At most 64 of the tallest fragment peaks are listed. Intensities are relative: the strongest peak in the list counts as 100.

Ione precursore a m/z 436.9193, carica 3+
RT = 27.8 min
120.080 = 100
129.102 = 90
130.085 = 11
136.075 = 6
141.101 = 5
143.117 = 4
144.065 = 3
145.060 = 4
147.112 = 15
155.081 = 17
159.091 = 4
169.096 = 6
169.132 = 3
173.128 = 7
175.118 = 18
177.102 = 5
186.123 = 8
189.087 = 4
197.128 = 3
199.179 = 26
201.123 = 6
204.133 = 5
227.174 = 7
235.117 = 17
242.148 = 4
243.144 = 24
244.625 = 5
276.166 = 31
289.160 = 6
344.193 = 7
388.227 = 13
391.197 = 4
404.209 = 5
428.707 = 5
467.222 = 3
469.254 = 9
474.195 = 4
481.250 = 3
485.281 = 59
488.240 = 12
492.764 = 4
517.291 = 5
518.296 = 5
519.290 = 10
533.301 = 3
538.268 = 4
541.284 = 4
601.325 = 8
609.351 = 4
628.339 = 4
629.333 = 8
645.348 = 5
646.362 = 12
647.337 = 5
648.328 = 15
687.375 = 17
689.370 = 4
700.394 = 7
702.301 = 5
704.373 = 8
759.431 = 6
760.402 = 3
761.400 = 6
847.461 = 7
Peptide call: VKPHFVLPDTR (very strong, 99%)
Modified residues: none
Chemical formula: C61H97N17O15
Calculated mass: 1307.7350 Da
Mass error: +0.8 ppm
Intensity explained: 29%
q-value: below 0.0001
Protein: Reverse transcriptase domain-containing protein (eri-3, Q9GZI7)
Position in protein: 493-503
Protein's organism: Caenorhabditis elegans
Interpreted peaks:
ion	m/z
imm(F)	120.080
y1	175.118
y4++	244.625
y2	276.166
y3	391.197
int. PHFV	481.250
y4	488.240
y8++	492.764
b9++	517.291
y9++	541.284
y5	601.325
b5	609.351
y6	700.394
y7	847.461

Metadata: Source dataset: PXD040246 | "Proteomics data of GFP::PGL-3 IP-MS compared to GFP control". Species sampled: Caenorhabditis elegans. Experimental condition: material: embryos; treatment: heat stress (26 °C); extract: GFP-Trap immunoprecipitation. Protease: trypsin. MS instrument: Orbitrap Exploris 480 | fragmentation: HCD.